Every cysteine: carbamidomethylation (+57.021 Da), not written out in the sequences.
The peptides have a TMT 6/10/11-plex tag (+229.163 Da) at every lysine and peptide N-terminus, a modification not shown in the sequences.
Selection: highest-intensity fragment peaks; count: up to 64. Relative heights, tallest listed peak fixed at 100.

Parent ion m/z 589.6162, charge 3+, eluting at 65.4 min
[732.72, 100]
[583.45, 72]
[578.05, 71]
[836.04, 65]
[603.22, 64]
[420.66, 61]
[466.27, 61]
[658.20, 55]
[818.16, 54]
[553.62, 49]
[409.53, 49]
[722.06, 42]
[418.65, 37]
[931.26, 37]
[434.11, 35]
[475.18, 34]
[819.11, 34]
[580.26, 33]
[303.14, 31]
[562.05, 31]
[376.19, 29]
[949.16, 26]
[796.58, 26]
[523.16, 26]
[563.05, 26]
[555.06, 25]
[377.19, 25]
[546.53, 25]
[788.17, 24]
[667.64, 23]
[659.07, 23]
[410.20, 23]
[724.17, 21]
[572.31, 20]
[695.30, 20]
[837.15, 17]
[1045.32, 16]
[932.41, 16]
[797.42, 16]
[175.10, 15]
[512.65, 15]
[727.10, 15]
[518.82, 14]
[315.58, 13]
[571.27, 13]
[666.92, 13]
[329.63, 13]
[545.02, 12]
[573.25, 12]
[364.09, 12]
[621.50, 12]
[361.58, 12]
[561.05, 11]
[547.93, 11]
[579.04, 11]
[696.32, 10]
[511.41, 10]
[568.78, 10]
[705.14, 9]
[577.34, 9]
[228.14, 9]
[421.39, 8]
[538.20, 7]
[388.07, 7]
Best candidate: EWLCLNCQMQR
Confidence: secure
Other possibilities: nothing close
PTMs: only the fixed ones; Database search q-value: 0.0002
Peaks accounted for: y2 at 303.14, y5++ at 361.58, y6++ at 418.65, y3 at 434.11, b5++ at 466.27, y7++ at 475.18, b6++ at 523.16, b2 or y4-NH3 at 545.02, y8++ at 555.06, y4 at 562.05, parent-H2O+++ at 583.45, b7++ at 603.22, b3 at 658.20, b3 isotope at 659.07, b8++ at 667.64, y10++ or y5-NH3 at 705.14, y5 at 722.06, b9++ at 732.72, b10++ at 796.58, b4 at 818.16, b4 isotope at 819.11, y6 at 836.04, y6 isotope at 837.15, b5 at 931.26, b5 isotope at 932.41, y7 at 949.16, b6 at 1045.32

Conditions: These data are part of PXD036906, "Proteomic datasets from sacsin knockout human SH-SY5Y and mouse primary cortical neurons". Sample organism: Mus musculus. The digestion used trypsin. Fragmentation | CID. Expect fragment mass errors of up to 0.5 m/z.